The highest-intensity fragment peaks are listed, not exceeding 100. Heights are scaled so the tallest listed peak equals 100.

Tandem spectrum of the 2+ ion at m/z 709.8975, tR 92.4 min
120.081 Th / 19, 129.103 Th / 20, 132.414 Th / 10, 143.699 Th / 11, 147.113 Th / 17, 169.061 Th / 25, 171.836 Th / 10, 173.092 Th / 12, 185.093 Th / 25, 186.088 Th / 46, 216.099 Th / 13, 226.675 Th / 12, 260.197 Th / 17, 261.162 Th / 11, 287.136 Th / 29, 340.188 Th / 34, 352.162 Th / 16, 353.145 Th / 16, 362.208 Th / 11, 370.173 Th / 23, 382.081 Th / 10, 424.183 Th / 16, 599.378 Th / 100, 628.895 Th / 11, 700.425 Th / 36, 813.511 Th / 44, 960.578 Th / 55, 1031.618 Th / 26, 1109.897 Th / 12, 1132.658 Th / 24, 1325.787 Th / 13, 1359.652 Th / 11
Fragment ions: 147.113: y1, 260.197: y2, 599.378: y5, 700.425: y6, 813.511: y7, 960.578: y8, 1031.618: y9, 1132.658: y10, 186.088: b2, 287.136: b3, 129.103: y1-H2O, 169.061: b2-NH3, 370.173: b4-H2O, 173.092: TA internal, 216.099: NT internal, 261.162: FL internal, 340.188: PLE internal, 362.208: FLT internal, 120.081: immonium F
Putative IDs:
- ANTTAFLTPLEIK, probability 0.99
Mass error: -0.9 ppm
Intensity explained: 76%
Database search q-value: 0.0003
Organism: Homo sapiens
Measured neutral mass: 1417.780 Da
Residues whose order the peaks leave open: A1-N2, P9-E11

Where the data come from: The sample was taken from Homo sapiens. Recorded for this sample: strain: LNCaP; material: nuclear lysate. The proteins had been digested by trypsin. Note that the data were acquired on Orbitrap Exploris 480 with HCD fragmentation.